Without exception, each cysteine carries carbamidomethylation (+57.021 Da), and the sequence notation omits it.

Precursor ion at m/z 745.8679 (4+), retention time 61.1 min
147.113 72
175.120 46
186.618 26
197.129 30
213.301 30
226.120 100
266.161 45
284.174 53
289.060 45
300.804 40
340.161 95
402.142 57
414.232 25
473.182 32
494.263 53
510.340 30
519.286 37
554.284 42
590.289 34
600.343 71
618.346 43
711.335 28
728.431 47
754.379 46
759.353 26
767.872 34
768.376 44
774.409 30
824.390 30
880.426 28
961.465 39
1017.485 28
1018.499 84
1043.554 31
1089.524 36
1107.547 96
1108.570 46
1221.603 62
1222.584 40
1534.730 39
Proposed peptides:
#1 VPGNFHVSTHSATAQPQNPDM[Oxidation]THIIHK 90%
Modifications: oxidation on M21; Molecular formula: C129H198N40O40S; Monoisotopic mass: 2979.4410 Da; Explained intensity: 40%; Backbone bonds with an ion: 7 of 26; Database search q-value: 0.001; Stretches of unproven order: V1-P2, G3-Q15, P16-Q17, P19-H23
What each peak is: 1107.547 (y9), 340.161 (internal-PQN), 147.113 (y1), 1221.603 (y10), 284.174 (y2), 266.161 (y2-H2O), 768.376 (b15^2 isotope), 554.284 (y9^2), 1534.730 (b15), 767.872 (b15^2), 824.390 (b23^3), 510.340 (y4), 197.129 (b2), 880.426 (b17^2), 759.353 (b15-NH3^2)

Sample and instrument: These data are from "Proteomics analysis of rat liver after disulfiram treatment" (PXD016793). Taxon: Rattus norvegicus. Sample conditions: strain: Sprague-Dawley; material: liver; treatment: none (standard diet alone); dose: 0 mg/kg body weight; medium: standard diet; time: 12 weeks. Digestion enzyme: trypsin. Precursors were fragmented using HCD; instrument: Q Exactive.